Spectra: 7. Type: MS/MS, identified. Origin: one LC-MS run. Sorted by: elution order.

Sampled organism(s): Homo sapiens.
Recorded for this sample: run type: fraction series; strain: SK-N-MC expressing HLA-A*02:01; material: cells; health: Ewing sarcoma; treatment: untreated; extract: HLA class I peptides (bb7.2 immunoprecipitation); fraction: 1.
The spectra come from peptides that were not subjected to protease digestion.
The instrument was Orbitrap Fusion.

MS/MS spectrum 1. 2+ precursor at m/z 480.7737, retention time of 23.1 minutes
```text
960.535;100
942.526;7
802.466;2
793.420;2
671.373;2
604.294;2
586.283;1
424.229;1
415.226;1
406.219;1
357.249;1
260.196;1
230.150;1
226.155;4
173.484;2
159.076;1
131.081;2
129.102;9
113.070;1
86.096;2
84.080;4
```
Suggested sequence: GTTKDTPKL
Conf.: very likely, 90%
Modified residues: none
Identified fragments: immonium K-NH3 at 84.080, immonium L/I at 86.096, a2 at 131.081, b2 at 159.076, y2 at 260.196, y3 at 357.249, b8-H2O(2+) at 406.219, b8(2+) at 415.226, b6-H2O at 586.283, b6 at 604.294, y7 at 802.466, parent at 960.535

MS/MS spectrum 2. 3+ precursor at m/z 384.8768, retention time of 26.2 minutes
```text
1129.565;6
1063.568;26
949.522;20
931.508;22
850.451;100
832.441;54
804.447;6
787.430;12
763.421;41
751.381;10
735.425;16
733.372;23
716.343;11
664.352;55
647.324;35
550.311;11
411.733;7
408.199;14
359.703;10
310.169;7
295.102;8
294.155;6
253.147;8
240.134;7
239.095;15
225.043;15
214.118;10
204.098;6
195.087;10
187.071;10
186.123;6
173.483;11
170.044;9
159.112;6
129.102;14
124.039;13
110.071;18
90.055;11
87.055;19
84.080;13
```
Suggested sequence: KQHGVNVSVNA
Conf.: near certain, 99%
Modified residues: none
Identified fragments: immonium K-NH3 at 84.080, immonium N at 87.055, y1 at 90.055, immonium H at 110.071, internal VN-CO at 186.123, y2-NH3 at 187.071, internal HG at 195.087, y2 at 204.098, internal VN at 214.118, b2-NH3 at 240.134, internal HGV at 294.155, internal HGVN at 408.199, b5 at 550.311, b6-NH3 at 647.324, b6 at 664.352, a7 at 735.425, b7 at 763.421, b8-H2O at 832.441, b8 at 850.451, b9-H2O at 931.508, b9 at 949.522, b10 at 1063.568

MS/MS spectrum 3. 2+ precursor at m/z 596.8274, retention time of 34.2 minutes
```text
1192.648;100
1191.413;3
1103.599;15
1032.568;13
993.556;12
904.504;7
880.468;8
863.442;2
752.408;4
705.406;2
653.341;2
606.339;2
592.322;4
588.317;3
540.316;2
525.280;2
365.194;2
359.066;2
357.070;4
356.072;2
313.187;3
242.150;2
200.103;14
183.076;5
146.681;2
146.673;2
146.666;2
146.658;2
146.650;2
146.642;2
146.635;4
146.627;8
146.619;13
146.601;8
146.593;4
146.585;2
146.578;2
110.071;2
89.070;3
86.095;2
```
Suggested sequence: AQIQVQHVQAA
Conf.: near certain, 99%
Modified residues: none
Identified fragments: immonium L/I at 86.095, immonium H at 110.071, b2-NH3 at 183.076, b2 at 200.103, b3 at 313.187, internal VQH at 365.194, y5 at 525.280, b5 at 540.316, parent-NH3(2+) at 588.317, y6 at 653.341, y7 at 752.408, y8-NH3 at 863.442, y8 at 880.468, b8 at 904.504, y9 at 993.556, b9 at 1032.568, b10 at 1103.599, parent at 1192.648

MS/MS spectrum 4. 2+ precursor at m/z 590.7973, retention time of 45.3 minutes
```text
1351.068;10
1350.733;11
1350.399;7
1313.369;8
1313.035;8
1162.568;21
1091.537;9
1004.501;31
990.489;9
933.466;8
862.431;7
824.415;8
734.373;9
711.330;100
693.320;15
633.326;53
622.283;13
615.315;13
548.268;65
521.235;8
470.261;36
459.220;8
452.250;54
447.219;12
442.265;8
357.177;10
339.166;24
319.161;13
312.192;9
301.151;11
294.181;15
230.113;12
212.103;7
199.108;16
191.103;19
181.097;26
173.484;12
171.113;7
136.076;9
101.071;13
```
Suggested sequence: ASPTIYTQQTA
Conf.: near certain, 99%
Modified residues: none
Identified fragments: immonium Q at 101.071, immonium Y at 136.076, internal PT-CO at 171.113, internal PT-H2O at 181.097, y2 at 191.103, internal PT at 199.108, internal TQ-H2O at 212.103, internal TQ at 230.113, internal PTI-H2O at 294.181, y3-H2O at 301.151, internal PTI at 312.192, y3 at 319.161, b4-H2O at 339.166, b4 at 357.177, a5 at 442.265, y4 at 447.219, b5-H2O at 452.250, internal TQQT at 459.220, b5 at 470.261, internal YTQQ at 521.235, y5 at 548.268, b6-H2O at 615.315, b6 at 633.326, y6-H2O at 693.320, y6 at 711.330, b7 at 734.373, y7 at 824.415, b8 at 862.431, b9 at 990.489, y9-H2O at 1004.501, b10 at 1091.537

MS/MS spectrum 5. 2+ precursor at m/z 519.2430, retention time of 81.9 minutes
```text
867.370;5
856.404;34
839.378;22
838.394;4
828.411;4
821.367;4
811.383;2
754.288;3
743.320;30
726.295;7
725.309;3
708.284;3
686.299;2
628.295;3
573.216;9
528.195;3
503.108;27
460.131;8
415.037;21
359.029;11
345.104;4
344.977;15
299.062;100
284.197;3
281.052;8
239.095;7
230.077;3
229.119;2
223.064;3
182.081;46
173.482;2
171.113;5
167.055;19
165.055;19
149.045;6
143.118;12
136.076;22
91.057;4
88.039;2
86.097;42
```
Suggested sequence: GLIDDNDLY
Conf.: near certain, 99%
Modified residues: none
Identified fragments: immonium L/I at 86.097, immonium D at 88.039, immonium Y at 136.076, a2 at 143.118, b2 at 171.113, y1 at 182.081, internal ID at 229.119, internal DN at 230.077, b3 at 284.197, internal DDN at 345.104, internal DDND at 460.131, b6 at 628.295, b7-H2O at 725.309, b7-NH3 at 726.295, b7 at 743.320, y6 at 754.288, a8 at 828.411, b8-H2O at 838.394, b8-NH3 at 839.378, b8 at 856.404, y7 at 867.370

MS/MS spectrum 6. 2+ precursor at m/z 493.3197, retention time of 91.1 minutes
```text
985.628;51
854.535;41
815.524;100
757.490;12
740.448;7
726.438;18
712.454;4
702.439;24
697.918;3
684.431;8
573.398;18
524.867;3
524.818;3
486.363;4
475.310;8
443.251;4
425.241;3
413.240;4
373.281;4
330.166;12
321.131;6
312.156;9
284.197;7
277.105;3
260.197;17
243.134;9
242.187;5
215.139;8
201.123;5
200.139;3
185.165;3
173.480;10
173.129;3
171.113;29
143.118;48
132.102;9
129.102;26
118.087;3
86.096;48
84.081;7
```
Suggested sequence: AVLESLLKL
Conf.: near certain, 99%
Modified residues: none
Identified fragments: immonium K-NH3 at 84.081, immonium L/I at 86.096, y1 at 132.102, a2 at 143.118, b2 at 171.113, internal SL-CO at 173.129, internal SL at 201.123, internal LE-CO at 215.139, y2-H2O at 242.187, internal LE at 243.134, y2 at 260.197, b3 at 284.197, internal LES-H2O at 312.156, internal LES at 330.166, y3 at 373.281, b4 at 413.240, internal LESL at 443.251, y4 at 486.363, y5 at 573.398, y6-H2O at 684.431, y6 at 702.439, b7 at 726.438, y7 at 815.524, b8 at 854.535, parent at 985.628

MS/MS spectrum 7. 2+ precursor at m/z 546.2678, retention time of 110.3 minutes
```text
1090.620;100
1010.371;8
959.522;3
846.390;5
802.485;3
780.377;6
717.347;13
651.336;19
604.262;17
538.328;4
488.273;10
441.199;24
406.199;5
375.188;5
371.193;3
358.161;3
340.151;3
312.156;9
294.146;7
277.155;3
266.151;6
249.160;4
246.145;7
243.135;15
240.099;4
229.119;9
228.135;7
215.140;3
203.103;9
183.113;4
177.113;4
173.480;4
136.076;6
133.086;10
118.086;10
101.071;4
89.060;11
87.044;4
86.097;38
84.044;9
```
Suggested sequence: [Gln->pyro-Glu]-QSLEYLEQV
Conf.: near certain, 99%
Modified residues: cyclisation to pyroglutamate on the N-terminus
Identified fragments: a1 at 84.044, immonium L/I at 86.097, immonium Q at 101.071, y1 at 118.086, immonium Y at 136.076, internal LE-CO at 215.140, y2-H2O at 228.135, y2-NH3 at 229.119, internal LE at 243.135, y2 at 246.145, internal YL-CO at 249.160, internal YL at 277.155, b3-H2O at 294.146, b3 at 312.156, y3-NH3 at 358.161, internal LEQ at 371.193, y3 at 375.188, internal LEY at 406.199, b4 at 441.199, y4 at 488.273, b5 at 604.262, y5 at 651.336, b6 at 717.347, y6 at 780.377, b7 at 846.390